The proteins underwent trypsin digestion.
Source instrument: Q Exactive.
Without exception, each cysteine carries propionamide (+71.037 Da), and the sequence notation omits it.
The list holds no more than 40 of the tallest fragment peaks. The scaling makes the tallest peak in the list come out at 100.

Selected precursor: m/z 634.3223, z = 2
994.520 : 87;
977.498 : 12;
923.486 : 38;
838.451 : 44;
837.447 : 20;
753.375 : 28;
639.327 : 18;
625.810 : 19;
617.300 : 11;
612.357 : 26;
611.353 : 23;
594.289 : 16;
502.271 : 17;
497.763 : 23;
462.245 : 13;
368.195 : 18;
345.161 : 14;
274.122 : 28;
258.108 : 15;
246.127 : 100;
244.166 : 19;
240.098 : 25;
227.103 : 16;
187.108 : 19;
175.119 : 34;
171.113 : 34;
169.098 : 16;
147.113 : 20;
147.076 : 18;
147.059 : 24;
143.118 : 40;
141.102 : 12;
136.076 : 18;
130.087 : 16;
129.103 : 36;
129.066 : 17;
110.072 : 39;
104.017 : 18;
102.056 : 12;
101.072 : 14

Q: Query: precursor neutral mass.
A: From (m/z − 1.00728) × 2 we get 1266.630 Da.

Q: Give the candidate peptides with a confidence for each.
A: CVAGLNHNNVR (confidence 99%)

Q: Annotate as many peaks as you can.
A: 101.072 (int(AG-28)), 110.072 (imm. H), 129.066 (int(AG)), 143.118 (int(VA-28)), 147.059 (a1), 171.113 (int(VA)), 175.119 (y1), 246.127 (a2), 274.122 (b2), 345.161 (b3), 462.245 (y8(2+)), 497.763 (y9(2+)), 502.271 (y4), 625.810 (precursor-17(2+)), 639.327 (y5), 753.375 (y6), 923.486 (y8), 977.498 (y9-17), 994.520 (y9)

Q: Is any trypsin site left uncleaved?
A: Missed sites: 0.

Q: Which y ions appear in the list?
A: y1, y4, y5, y6, y8 and y9.

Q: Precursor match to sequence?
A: Calculated m/z 634.3198 implies an error of +3.9 ppm.

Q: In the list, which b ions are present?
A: b2 and b3.